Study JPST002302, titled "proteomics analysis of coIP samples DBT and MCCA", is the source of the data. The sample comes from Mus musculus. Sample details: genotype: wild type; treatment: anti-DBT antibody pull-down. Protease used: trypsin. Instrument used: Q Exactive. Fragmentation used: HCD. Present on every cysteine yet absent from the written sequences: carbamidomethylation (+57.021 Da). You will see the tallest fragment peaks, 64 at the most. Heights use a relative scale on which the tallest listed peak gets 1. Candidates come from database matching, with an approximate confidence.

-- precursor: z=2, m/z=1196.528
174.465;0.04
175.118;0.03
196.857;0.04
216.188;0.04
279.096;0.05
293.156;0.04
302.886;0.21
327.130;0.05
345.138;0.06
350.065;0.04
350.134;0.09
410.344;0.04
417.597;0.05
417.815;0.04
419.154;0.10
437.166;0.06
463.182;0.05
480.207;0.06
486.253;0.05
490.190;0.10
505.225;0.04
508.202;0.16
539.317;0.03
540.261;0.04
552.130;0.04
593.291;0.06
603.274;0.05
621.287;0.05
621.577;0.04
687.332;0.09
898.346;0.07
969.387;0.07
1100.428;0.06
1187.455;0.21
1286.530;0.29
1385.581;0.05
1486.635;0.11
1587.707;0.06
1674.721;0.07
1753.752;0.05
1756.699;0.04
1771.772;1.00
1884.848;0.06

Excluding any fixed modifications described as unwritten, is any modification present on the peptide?
No, none to report.

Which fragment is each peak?
175.118 = y1 +R; 898.346 = y8; 969.387 = y9 +A; 1100.428 = y10 +M; 1187.455 = y11 +S; 1286.530 = y12 +V; 1385.581 = y13 +V; 1486.635 = y14 +T; 1587.707 = y15 +T; 1674.721 = y16 +S; 1771.772 = y17 +P; 1884.848 = y18 +L; 437.166 = b4; 508.202 = b5 +A; 621.287 = b6 +L; 1753.752 = y17-18; 419.154 = b4-18; 490.190 = b5-18; 603.274 = b6-18; 480.207 = a5; 593.291 = a6; 279.096 = int(YD); 350.134 = int(AYD); 486.253 = int(PSTTV)

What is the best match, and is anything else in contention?
SAYDALPSTTVVSMACCASGSTR 0.99